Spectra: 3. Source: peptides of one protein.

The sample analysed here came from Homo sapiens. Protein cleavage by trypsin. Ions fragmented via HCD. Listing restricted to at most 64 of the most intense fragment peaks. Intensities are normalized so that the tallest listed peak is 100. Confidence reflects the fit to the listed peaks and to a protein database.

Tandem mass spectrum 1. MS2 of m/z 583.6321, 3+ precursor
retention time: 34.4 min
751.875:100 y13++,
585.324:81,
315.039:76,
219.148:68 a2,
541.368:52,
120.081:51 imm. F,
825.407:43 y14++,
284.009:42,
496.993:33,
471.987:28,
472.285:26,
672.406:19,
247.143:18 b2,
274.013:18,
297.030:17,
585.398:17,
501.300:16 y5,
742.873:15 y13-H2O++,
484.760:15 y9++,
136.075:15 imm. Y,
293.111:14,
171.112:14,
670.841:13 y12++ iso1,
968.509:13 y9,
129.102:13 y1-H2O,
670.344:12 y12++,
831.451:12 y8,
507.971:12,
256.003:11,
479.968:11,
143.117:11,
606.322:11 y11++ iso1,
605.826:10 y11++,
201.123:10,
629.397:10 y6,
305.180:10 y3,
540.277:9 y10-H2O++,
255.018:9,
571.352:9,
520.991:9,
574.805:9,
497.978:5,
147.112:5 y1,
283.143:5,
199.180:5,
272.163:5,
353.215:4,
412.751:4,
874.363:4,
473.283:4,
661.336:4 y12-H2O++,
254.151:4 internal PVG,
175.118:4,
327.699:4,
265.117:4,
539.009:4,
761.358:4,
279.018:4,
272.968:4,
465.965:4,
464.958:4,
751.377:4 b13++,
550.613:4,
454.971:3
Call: VFYELQ[Deamidated]HSDKPVGTK
How sure: 99%

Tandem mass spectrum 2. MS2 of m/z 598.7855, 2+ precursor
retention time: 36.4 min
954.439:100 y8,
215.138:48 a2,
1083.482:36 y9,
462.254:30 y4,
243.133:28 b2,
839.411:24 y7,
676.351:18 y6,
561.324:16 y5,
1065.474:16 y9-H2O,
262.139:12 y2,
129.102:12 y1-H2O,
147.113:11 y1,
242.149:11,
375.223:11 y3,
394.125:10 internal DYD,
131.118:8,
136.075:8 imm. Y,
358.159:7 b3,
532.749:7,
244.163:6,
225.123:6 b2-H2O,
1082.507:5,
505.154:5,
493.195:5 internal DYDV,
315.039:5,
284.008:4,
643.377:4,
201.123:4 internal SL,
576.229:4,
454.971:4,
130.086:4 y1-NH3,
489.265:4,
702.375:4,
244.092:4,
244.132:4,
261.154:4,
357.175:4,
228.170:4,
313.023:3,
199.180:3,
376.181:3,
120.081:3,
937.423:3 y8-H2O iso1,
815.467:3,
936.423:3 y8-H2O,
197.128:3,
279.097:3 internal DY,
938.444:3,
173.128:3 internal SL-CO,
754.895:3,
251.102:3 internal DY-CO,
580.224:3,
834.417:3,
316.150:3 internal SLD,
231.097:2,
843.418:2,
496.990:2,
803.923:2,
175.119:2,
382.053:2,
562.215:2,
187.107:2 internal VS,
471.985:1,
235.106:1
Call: IQ[Deamidated]DYDVSLDK
How sure: 98%

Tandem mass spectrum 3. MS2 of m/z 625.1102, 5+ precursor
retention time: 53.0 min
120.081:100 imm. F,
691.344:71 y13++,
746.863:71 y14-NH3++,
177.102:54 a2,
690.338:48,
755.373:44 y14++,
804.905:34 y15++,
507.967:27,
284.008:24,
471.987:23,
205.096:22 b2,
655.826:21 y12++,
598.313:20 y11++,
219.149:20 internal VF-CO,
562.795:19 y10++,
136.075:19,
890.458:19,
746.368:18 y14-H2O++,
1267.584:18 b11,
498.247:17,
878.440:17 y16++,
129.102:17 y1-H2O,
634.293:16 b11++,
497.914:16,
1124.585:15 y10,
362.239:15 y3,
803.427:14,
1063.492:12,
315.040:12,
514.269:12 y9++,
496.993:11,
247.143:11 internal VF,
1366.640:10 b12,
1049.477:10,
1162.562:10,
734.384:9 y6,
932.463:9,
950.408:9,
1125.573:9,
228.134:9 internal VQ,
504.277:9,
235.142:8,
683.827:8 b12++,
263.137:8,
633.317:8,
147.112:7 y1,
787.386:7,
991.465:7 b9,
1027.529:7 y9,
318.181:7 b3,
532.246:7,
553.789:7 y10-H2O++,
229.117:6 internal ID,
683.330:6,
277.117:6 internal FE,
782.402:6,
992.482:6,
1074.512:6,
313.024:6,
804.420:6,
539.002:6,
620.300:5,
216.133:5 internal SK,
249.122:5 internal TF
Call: GFIDDDKVTFEVFVQADAPHGVAWDSKK
How sure: 99%

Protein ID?
Ubiquitin carboxyl-terminal hydrolase 7 (USP7, Q93009).

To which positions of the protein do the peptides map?
GFIDDDKVTFEVFVQADAPHGVAWDSKK (182-209), VFYELQHSDKPVGTK (263-277), IQDYDVSLDK (746-755).

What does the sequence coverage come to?
Coverage: 53 of 1102 residues, 5%.